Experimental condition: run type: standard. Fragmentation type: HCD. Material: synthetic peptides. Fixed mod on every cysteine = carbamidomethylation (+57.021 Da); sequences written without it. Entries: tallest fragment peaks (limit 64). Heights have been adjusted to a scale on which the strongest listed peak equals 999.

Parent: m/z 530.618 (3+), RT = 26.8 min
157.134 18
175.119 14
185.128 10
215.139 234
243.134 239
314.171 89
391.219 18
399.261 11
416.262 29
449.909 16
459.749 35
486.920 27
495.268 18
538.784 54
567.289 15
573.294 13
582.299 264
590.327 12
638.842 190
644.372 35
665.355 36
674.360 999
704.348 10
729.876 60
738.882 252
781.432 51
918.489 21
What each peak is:
674.360,y12 2+
582.299,y10 2+
738.882,y13 2+
243.134,b2
215.139,a2
638.842,y11 2+
314.171,b3
729.876,y13-H2O 2+
538.784,y9 2+
781.432,y6
665.355,y12-H2O 2+
459.749,y7 2+
644.372,y5
416.262,y3
918.489,y7
391.219,y6 2+
495.268,y8 2+
157.134,int. AL-CO
449.909,y12 3+
175.119,y1
573.294,y10-H2O 2+
185.128,int. AL
Peptide call: LEALSSAHHLDQIR
Estimated confidence: 99%
Mods: none; Chemical formula: C68H112N22O22; Monoisotopic mass: 1588.8322 Da; Order not shown by the fragments: L10-D11, Q12-I13